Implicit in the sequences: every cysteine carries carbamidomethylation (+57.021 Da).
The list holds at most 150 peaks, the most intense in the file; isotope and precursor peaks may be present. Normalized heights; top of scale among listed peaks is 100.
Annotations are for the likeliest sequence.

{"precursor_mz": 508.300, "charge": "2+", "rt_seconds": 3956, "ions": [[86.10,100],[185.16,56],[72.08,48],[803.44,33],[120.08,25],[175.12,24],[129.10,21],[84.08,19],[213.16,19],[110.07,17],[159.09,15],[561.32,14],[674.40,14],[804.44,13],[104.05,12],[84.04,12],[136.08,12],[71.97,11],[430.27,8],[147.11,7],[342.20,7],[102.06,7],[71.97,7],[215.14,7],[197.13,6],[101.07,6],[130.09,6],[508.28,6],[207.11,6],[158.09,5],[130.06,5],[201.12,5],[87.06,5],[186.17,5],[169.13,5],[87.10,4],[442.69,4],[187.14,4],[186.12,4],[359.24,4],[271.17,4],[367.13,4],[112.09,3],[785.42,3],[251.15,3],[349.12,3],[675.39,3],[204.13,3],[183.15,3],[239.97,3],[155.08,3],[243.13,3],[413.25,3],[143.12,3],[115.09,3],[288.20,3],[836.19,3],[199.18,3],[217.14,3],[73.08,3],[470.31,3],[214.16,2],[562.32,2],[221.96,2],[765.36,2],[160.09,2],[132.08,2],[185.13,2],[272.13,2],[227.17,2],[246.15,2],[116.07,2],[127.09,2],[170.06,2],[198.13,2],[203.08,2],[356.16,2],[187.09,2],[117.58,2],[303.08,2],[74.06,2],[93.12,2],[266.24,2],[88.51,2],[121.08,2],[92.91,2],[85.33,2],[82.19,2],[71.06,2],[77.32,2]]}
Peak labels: 175.12 y1 +R, 288.20 y2 +L, 359.24 y3 +A, 430.27 y4 +A, 561.32 y5 +M, 674.40 y6 +L, 803.44 y7 +E, 213.16 b2 +LV, 342.20 b3 +E, 158.09 y1-NH3, 271.17 y2-NH3, 413.25 y4-NH3, 785.42 y7-H2O, 185.16 a2, 185.13 AL internal, 203.08 MA internal, 215.14 EL-CO internal, 243.13 EL internal, 72.08 V immonium, 84.04 E-H2O immonium, 86.10 L/I immonium, 102.06 E immonium, 104.05 M immonium, 112.09 R-NH3 immonium, 73.08 V immonium isotope, 87.10 L/I immonium isotope, 186.17 a2 isotope, 562.32 y5 isotope, 804.44 y7 isotope
Proposed peptide: LVELMAALR (secure)
Mods: none
Share of listed intensity explained: 59%
Cleavages seen: 7 of 8
Taxon: Nitrospira moscoviensis
Neutral mass: 1014.585 Da

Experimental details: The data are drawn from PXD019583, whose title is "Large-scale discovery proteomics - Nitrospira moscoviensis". The sample under study is from Nitrospira moscoviensis. Conditions of this sample: run type: fraction series; strain: M-1; genome: NZ_CP011801.1; material: cells; medium: NOB mineral salts medium with nitrite; setting: membrane bioreactor, steady state; extract: soluble protein fraction, high pH reversed-phase fractionated; fraction: high pH fraction 6. Protein cleavage by trypsin. Acquisition instrument: Q Exactive.